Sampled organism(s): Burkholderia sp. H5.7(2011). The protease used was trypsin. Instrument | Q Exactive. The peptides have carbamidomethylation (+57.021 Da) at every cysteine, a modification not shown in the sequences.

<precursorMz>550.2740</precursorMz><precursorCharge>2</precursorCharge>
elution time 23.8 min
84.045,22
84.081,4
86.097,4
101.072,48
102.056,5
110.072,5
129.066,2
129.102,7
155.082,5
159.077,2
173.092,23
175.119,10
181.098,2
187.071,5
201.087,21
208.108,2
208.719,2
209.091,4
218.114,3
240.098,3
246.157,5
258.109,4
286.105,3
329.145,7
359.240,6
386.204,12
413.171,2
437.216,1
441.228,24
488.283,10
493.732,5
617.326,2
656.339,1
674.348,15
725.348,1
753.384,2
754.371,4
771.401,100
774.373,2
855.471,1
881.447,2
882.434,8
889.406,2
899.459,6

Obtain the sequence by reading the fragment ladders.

The precursor, m/z 550.2740 with charge state 2+, has neutral mass 1098.533 Da.

y series, reading in from the C-terminus, initial value water plus a proton (19.018):
y1 175.119: +156.101 = R
y2 246.157: +71.038 = A
y3 359.240: +113.083 = L/I
y4 488.283: +129.043 = E
y5 617.326: +129.043 = E
y6 674.348: +57.022 = G
y7 771.401: +97.053 = P
y8 899.459: +128.058 = Q
Last y ion to MH+: 200.08 = a gap that could be A + E

b series, read from the N-terminus, beginning at a proton (1.007):
b2 201.087: +200.080 = a gap that could be A + E
b3 329.145: +128.058 = Q

Result: [200.080]QPGEELAR, incomplete where a mass is shown. Each L may be isoleucine.

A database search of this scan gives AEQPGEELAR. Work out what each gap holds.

AE accounts for the 200.080 gap (calc. 200.080).
Peptide mass: 1098.531 Da (calculated).

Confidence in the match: 99%
Assignments: y7 = 771.401 | immonium Q = 101.072 | y8-H2O^2 = 441.228 | a2 = 173.092 | immonium E-H2O = 84.045 | b2 = 201.087 | y6 = 674.348 | y7^2 = 386.204 | y4 = 488.283 | y1 = 175.119 | y8-NH3 = 882.434 | b3 = 329.145 | y3 = 359.240 | y8 = 899.459 | immonium E = 102.056 | int(PG) = 155.082 | y2 = 246.157 | int(GE) = 187.071 | immonium L/I = 86.097 | int(EQ) = 258.109 | y7-NH3 = 754.371 | int(EQ-H2O) = 240.098 | y5 = 617.326 | int(PGEE) = 413.171 | int(GE-CO) = 159.077 | y8-H2O = 881.447 | y7-H2O = 753.384 | y6-H2O = 656.339